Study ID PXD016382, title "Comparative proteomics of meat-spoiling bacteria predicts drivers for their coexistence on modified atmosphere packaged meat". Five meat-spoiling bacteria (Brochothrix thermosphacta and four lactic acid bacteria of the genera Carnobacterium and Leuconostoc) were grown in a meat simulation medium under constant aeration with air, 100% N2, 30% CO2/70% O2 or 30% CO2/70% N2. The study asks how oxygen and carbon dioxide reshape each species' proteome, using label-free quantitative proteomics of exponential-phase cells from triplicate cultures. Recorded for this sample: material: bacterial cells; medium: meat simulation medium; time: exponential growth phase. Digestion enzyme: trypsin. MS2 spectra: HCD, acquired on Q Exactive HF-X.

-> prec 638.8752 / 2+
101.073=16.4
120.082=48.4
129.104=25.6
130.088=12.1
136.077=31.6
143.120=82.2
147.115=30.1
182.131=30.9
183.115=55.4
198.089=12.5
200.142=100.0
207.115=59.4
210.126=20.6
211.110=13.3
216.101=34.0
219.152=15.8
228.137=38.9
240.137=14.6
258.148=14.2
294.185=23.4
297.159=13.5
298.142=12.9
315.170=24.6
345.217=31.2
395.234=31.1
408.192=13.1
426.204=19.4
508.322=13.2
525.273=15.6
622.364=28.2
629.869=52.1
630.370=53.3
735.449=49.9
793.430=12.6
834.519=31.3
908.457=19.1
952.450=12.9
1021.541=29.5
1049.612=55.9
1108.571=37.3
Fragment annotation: 101.073 (a1), 120.082 (imm. F), 129.104 (y1-H2O), 130.088 (y1-NH3), 147.115 (y1), 198.089 (internal SQ-H2O), 200.142 (a2), 210.126 (b2-H2O), 211.110 (b2-NH3), 216.101 (internal SQ), 228.137 (b2), 294.185 (y2), 297.159 (b3-H2O), 298.142 (b3-NH3), 315.170 (b3), 395.234 (y3), 426.204 (b4-NH3), 508.322 (y4), 525.273 (b5-NH3), 622.364 (y5), 629.869 (p-H2O^2+), 630.370 (p-H2O^2+ isotope), 735.449 (y6), 834.519 (y7), 1049.612 (y9)
Candidate: QVSQVLNITFK
Posterior probability: 99%
Mods: none | Molecular formula: C58H97N15O17 | Calculated mass: 1275.7187 Da | Matched intensity: 63% | Precursor neutral mass: 1275.736 Da | Stretches of unproven order: Q1-V2